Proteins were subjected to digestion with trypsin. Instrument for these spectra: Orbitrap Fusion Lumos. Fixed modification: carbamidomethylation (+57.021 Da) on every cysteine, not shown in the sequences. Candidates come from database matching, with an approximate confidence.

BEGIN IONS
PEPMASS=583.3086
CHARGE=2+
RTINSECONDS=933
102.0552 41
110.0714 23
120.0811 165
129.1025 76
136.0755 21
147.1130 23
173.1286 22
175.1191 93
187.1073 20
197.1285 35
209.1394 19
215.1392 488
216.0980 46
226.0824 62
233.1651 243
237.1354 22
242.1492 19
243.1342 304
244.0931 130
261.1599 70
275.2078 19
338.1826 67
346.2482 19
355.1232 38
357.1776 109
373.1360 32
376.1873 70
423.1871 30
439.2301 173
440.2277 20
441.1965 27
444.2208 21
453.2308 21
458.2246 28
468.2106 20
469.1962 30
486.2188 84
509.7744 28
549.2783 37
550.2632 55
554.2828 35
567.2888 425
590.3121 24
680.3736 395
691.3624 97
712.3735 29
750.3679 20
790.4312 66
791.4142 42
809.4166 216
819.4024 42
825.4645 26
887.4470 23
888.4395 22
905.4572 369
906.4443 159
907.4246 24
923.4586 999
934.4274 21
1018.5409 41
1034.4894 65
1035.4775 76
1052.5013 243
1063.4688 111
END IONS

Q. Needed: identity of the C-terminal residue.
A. Lysine (K)

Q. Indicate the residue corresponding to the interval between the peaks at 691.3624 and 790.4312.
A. Gap: 99.0688 | Match: valine (V) | Residue mass: 99.0684

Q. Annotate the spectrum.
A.
| m/z | ion |
|---|---|
| 147.1130 | y1 +K |
| 275.2078 | y2 +K |
| 346.2482 | y3 +A |
| 590.3121 | y5 +DE |
| 691.3624 | y6 +T |
| 790.4312 | y7 +V |
| 905.4572 | y8 +D |
| 453.2308 | y8²⁺ |
| 1018.5409 | y9 +L |
| 509.7744 | y9²⁺ |
| 261.1599 | b2 +FL |
| 376.1873 | b3 +D |
| 129.1025 | y1-H2O |
| 887.4470 | y8-H2O |
| 888.4395 | y8-NH3 |
| 233.1651 | a2 |
| 102.0552 | imm E |
| 120.0811 | imm F |

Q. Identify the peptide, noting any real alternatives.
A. FLDVTDEAKK (99%)

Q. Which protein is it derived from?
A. MSHA pilin protein MshB (VC_0408, Q9KUV4), residues 43 to 52.

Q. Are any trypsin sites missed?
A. 1 in total, after K9.